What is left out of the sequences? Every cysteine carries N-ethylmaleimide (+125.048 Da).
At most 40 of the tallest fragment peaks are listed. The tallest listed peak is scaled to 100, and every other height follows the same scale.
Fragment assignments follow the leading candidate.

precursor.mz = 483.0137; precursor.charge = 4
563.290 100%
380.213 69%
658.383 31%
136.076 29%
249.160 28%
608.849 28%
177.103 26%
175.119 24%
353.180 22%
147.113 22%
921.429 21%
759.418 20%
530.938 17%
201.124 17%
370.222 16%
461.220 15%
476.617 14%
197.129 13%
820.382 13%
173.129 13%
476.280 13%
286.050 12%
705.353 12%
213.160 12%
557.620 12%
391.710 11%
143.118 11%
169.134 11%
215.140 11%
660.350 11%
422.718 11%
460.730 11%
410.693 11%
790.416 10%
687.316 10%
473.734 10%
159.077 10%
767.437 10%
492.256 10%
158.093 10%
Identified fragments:
175.119: y1 +R
705.353: y6
353.180: y6²⁺
820.382: y7 +N[Deamidated]
410.693: y7²⁺
921.429: y8 +T
461.220: y8²⁺
530.938: y14³⁺
563.290: y15³⁺ +P
422.718: y15⁴⁺
158.093: y1-NH3
Best hit: LKPGEKIEITN[Deamidated]GDETKR
Estimated probability: 0.90
Lower-ranked matches: none
Modified residues: deamidation on N11
Chemical formula: C82H141N23O30
Error: +2.2 ppm
Share of listed intensity explained: 34%
Bond coverage: 6 of 16
Protein's organism: Drosophila melanogaster
Observed mass: 1928.026 Da
Order not fixed by the main ion series: L1-K2, G4-I9, G12-K16

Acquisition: The analysed material came from Drosophila melanogaster. Sample conditions: strain: S2R+; material: cells; genotype: control knockdown (lacZ dsRNA). Proteolytic enzyme: trypsin. Acquisition: HCD on Q Exactive Plus.